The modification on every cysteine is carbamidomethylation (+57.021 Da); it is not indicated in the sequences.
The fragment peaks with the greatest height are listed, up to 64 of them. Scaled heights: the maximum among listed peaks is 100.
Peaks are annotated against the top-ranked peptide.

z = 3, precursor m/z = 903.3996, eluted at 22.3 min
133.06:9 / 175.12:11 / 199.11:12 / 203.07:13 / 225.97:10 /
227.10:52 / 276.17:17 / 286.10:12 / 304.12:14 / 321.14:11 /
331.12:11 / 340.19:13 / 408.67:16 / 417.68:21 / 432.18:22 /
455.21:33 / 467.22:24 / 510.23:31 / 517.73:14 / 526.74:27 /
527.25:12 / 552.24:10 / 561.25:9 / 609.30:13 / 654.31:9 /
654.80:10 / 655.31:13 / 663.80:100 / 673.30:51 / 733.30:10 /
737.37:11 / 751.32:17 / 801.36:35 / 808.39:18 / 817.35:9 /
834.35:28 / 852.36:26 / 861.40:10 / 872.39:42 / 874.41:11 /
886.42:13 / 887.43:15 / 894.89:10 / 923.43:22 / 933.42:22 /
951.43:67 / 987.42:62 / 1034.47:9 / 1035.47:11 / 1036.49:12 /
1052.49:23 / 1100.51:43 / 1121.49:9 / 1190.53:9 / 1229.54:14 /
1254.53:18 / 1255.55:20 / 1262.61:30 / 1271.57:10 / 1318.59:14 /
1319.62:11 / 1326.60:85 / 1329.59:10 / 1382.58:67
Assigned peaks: 175.12: y1, 276.17: y2, 510.23: y4, 673.30: y5, 801.36: y6, 872.39: y7, 987.42: y8, 1100.51: y9, 1229.54: y10, 1326.60: y11, 663.80: y11^2+, 751.32: b6, 852.36: b7, 951.43: b8, 1052.49: b9, 526.74: b9^2+, 1254.53: b11, 1382.58: b12, 861.40: b15^2+, 609.30: y5-CH4SO, 808.39: y7-CH4SO, 654.80: y11-H2O^2+, 733.30: b6-H2O, 834.35: b7-H2O, 417.68: b7-H2O^2+, 887.43: b8-CH4SO, 933.42: b8-H2O, 467.22: b8-H2O^2+, 1034.47: b9-H2O, 517.73: b9-H2O^2+, 1121.49: b10-H2O, 561.25: b10-H2O^2+, 1190.53: b11-CH4SO, 1318.59: b12-CH4SO, 923.43: a8, 199.11: internal PE-CO, 203.07: internal SD, 227.10: internal PE, 286.10: internal TSD-H2O, 304.12: internal TSD, 331.12: internal SDQ, 340.19: internal PEL, 432.18: internal TSDQ, 455.21: internal PELD, 654.31: internal PELDAQ, 1035.47: b9-H2O isotope, 1255.55: b11 isotope
Proposed peptide: HYTM[Oxidation]TTTVTSDQPELDAQYSM[Oxidation]TR
Estimated confidence: 0.99
Mods: oxidation on M4 and oxidation on M21 | Calculated monoisotopic mass: 2707.1742 Da | Cleavages seen: 15 of 22 | Measured neutral mass: 2707.177 Da

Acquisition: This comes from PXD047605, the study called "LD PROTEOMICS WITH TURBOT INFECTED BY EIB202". Sample organism: Scophthalmus maximus. Proteins were proteolysed with trypsin. MS instrument: Q Exactive HF | fragmentation: HCD.